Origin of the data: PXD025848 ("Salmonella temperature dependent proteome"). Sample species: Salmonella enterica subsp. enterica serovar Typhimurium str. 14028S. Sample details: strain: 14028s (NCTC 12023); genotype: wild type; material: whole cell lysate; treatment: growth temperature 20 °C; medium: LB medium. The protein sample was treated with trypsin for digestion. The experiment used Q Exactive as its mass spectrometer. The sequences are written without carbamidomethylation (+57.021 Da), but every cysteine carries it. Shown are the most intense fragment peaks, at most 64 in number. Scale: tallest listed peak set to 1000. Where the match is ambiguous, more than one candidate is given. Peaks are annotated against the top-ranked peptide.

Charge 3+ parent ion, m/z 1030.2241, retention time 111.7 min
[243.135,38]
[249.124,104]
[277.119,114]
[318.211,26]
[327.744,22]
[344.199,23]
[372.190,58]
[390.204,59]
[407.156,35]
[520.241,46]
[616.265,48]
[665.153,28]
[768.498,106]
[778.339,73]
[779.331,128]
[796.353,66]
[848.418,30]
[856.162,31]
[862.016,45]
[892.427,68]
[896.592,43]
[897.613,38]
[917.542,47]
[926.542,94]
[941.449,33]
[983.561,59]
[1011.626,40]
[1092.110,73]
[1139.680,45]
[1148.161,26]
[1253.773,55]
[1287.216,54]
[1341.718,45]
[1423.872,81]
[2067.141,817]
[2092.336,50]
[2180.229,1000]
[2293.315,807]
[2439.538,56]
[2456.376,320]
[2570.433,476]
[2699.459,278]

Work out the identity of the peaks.
768.50 [y8] | 896.59 [y9] | 1011.63 [y10] | 1253.77 [y12] | 1423.87 [y14] | 862.02 [y17++] | 983.56 [y19++] | 2067.14 [y20] | 2180.23 [y21] | 2293.32 [y22] | 2456.38 [y23] | 2570.43 [y24] | 2699.46 [y25] | 277.12 [b2] | 390.20 [b3] | 796.35 [b6] | 917.54 [y18-NH3++] | 1341.72 [y25-NH3++] | 372.19 [b3-H2O] | 616.27 [b5-NH3] | 778.34 [b6-H2O] | 779.33 [b6-NH3] | 249.12 [a2] | 243.14 [LE internal] | 407.16 [ENY internal] | 520.24 [LENY internal]

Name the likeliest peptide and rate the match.
EFLENYLLTDQGLEAVNKDKPLGAVALK (confidence 99%)